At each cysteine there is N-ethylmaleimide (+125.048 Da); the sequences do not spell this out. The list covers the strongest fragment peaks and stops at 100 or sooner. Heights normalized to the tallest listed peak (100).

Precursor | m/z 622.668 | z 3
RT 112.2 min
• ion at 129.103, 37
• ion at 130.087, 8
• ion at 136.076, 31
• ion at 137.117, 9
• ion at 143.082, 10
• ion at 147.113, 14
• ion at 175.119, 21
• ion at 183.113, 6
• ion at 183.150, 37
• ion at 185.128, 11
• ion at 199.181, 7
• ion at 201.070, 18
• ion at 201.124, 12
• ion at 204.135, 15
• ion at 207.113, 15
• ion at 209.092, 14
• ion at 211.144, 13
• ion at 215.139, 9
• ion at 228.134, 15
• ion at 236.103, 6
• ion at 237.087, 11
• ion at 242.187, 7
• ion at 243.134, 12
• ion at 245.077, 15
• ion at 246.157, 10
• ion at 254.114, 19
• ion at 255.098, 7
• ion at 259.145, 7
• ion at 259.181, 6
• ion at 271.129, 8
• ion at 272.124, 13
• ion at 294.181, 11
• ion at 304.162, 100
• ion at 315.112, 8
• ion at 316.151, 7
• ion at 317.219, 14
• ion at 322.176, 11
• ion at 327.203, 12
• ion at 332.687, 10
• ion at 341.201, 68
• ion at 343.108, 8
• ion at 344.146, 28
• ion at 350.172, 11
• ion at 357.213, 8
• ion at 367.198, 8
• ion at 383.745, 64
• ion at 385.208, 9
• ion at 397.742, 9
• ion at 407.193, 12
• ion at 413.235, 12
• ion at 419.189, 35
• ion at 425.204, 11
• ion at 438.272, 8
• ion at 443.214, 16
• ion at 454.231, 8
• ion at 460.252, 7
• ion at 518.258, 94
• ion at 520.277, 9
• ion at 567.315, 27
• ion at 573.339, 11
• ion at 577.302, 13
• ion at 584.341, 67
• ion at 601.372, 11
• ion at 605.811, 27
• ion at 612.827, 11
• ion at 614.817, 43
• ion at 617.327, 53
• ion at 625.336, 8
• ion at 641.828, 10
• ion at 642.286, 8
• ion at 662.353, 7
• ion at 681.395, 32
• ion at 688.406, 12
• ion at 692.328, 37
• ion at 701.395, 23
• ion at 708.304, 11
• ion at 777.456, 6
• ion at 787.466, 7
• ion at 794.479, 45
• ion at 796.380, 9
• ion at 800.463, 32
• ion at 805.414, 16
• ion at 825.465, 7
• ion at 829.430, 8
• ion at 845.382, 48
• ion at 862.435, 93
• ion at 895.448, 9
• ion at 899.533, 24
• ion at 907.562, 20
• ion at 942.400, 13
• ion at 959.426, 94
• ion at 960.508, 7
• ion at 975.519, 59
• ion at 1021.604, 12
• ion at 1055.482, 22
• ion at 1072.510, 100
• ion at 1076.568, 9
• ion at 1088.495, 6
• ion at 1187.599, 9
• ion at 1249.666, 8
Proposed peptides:
1) IKEVNPILNCVVDER [0.99]
PTMs: only the fixed ones; Theoretical neutral mass: 1864.9717 Da; Explained intensity: 51%; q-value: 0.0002; From protein: LD05247p (Dmel\CG8839, Q7K2E1); Protein's organism: Drosophila melanogaster
Peak annotations:
| m/z | ion |
|---|---|
| 175.119 | y1 |
| 304.162 | y2 |
| 419.189 | y3 |
| 518.258 | y4 |
| 617.327 | y5 |
| 845.382 | y6 |
| 959.426 | y7 |
| 1072.510 | y8 |
| 641.828 | y10^2+ |
| 242.187 | b2 |
| 584.341 | b5 |
| 681.395 | b6 |
| 341.201 | b6^2+ |
| 794.479 | b7 |
| 397.742 | b7^2+ |
| 907.562 | b8 |
| 1021.604 | b9 |
| 1249.666 | b10 |
| 625.336 | b10^2+ |
| 942.400 | y7-NH3 |
| 1055.482 | y8-NH3 |
| 567.315 | b5-NH3 |
| 332.687 | b6-NH3^2+ |
| 777.456 | b7-NH3 |
| 183.150 | int. PI-CO |
| 211.144 | int. PI |
| 228.134 | int. LN |
| 245.077 | int. DE |
| 315.112 | int. NC-CO |
| 343.108 | int. NC |
| 344.146 | int. VDE |
| 357.213 | int. KEV |
| 438.272 | int. NPIL |
| 443.214 | int. VVDE |

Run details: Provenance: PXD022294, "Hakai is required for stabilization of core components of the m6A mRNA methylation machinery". This one is from Drosophila melanogaster. Experimental condition: strain: S2R+; material: cells; silac mix: Hakai knockdown (heavy) vs lacZ control knockdown (light), forward. Peptides were produced with trypsin as the protease. Fragmentation was carried out by HCD, with Q Exactive Plus as the instrument.